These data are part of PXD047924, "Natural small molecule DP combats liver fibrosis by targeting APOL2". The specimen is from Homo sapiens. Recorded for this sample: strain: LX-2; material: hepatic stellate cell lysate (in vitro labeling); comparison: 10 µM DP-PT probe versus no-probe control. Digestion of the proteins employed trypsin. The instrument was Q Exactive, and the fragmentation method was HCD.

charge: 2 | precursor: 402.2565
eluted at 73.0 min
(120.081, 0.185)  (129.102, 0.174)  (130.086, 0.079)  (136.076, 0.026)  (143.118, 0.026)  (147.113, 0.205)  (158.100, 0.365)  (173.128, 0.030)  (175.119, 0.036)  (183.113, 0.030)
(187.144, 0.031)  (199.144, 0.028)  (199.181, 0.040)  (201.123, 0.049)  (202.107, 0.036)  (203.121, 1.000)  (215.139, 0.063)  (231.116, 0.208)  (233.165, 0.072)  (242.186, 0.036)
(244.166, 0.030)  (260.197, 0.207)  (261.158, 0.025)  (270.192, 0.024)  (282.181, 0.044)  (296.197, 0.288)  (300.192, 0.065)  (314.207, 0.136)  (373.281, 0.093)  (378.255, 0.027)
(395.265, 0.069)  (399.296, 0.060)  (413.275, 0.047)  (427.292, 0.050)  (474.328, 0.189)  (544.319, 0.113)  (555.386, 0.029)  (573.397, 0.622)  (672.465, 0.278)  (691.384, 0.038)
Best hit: MVLLSLK [likely, 80%] or MVLSLLK [unlikely, 5%]
The order of two neighbouring residues is in doubt.
Neutral mass: 802.498 Da
Annotated peaks (first sequence): y1 147.113, y2 260.197, y5 573.397, y6 672.465, b2 231.116, b5 544.319, y1-H2O 129.102, y1-NH3 130.086, y2-H2O 242.186, y5-H2O 555.386, a2 203.121, int LS-CO 173.128, int LS-H2O 183.113, int LS 201.123, int LLS-H2O 296.197, int LLS 314.207, int VLLS 413.275, int LLSL 427.292